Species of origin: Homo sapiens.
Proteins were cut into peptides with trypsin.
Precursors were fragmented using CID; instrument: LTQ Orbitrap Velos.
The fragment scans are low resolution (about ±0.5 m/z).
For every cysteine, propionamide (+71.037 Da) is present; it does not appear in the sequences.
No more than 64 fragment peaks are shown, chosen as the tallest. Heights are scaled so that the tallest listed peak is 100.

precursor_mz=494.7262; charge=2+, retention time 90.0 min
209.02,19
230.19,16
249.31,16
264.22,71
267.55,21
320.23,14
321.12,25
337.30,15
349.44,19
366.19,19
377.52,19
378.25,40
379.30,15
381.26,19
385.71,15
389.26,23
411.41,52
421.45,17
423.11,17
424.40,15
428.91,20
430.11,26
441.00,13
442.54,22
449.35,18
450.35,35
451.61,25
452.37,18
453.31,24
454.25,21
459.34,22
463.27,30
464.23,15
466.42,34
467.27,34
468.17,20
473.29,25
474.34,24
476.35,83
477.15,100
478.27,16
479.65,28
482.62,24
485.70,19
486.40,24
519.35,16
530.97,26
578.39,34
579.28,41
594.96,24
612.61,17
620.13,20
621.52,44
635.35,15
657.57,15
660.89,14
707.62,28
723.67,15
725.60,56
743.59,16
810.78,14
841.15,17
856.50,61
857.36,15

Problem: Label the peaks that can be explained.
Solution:
- y2, 264.22
- b3, 378.25
- y3, 411.41
- b4-H2O, 473.29
- b5, 578.39
- b7, 856.50
- b7 isotope, 857.36

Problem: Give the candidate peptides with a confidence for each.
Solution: TEFLSFMN (probable, 90%)

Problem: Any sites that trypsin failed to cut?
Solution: It has none.

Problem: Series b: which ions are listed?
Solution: b3, b5 and b7.

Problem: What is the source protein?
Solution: Protein S100-A11 (S100A11, P31949), residues 37 to 44.